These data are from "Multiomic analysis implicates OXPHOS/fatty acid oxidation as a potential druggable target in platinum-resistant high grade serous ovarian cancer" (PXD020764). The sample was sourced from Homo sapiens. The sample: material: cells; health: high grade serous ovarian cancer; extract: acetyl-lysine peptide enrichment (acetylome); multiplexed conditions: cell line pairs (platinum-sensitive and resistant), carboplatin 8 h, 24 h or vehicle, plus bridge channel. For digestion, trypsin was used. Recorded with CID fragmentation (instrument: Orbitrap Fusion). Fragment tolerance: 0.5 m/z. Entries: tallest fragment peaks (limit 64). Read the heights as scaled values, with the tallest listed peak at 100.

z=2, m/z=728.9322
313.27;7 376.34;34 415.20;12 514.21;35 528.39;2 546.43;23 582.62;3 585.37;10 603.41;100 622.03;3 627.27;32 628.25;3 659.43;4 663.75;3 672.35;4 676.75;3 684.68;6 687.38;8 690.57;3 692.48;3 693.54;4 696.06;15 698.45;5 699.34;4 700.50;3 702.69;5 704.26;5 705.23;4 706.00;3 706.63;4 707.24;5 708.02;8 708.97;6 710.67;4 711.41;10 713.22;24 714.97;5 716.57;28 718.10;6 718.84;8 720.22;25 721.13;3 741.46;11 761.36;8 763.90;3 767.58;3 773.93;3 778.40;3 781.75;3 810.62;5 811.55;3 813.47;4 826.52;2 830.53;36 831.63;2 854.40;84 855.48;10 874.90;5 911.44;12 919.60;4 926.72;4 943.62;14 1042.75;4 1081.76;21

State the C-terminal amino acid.
It is lysine (K).

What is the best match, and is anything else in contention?
(ac)-ATAEVLNIGK(ac)K(tmt) (prob. 99%)

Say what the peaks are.
376.34  y(1)
415.20  b(4)
514.21  b(5)
528.39  y(2)-H2O
546.43  y(2)
585.37  y(3)-H2O
603.41  y(3)
627.27  b(6)
628.25  b(6) isotope
698.45  y(4)-H2O
716.57  y(4)
720.22  precursor-H2O++
741.46  b(7)
813.47  y(5)-NH3
826.52  a(8)
830.53  y(5)
831.63  y(5) isotope
854.40  b(8)
855.48  b(8) isotope
911.44  b(9)
943.62  y(6)
1042.75  y(7)
1081.76  b(10)

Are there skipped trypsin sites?
The peptide contains none.

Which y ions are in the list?
y1, y2, y3, y4, y5, y6 and y7.

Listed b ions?
b4, b5, b6, b7, b8, b9 and b10.

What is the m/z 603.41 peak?
The ion at m/z 603.41 is y(3), corresponding to the last 3 residues (GKK), charge 1+.